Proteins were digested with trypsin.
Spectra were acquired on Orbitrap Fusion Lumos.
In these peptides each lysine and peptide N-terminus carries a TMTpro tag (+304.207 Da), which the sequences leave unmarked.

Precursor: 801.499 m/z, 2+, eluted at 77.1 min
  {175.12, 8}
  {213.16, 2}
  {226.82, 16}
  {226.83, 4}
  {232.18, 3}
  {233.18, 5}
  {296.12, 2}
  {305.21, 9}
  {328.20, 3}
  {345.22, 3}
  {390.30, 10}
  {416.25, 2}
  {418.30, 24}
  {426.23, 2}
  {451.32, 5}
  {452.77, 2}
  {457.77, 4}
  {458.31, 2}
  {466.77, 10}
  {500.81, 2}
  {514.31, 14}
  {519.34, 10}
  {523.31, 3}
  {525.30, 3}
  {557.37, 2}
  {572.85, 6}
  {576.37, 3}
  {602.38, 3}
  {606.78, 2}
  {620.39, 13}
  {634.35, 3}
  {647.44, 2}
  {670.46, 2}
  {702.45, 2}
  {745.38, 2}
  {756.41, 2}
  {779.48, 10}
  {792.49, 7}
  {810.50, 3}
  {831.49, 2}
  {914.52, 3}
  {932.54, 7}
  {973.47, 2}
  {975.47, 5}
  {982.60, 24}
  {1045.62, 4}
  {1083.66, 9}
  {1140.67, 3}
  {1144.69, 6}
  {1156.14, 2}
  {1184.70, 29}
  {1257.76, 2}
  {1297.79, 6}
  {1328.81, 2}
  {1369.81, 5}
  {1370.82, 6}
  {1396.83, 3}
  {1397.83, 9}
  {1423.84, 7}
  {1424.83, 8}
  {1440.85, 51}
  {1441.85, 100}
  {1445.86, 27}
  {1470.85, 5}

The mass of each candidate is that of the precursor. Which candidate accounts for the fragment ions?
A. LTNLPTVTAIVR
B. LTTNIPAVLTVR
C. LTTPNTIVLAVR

Option C.

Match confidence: 0.99
Ion assignments:
1184.70 → y11
418.30 → b1
982.60 → y9
620.39 → b3
390.30 → a1
519.34 → b2
305.21 → whole tag
1083.66 → y10
175.12 → y1
792.49 → precursor-H2O²⁺
932.54 → b6
1144.69 → b8
1045.62 → b7
602.38 → b3-H2O
345.22 → y3
525.30 → int PNTIV
328.20 → y3-NH3
914.52 → b6-H2O
1257.76 → b9
458.31 → y4
557.37 → y5
831.49 → b5
426.23 → int PNTI
1328.81 → b10
670.46 → y6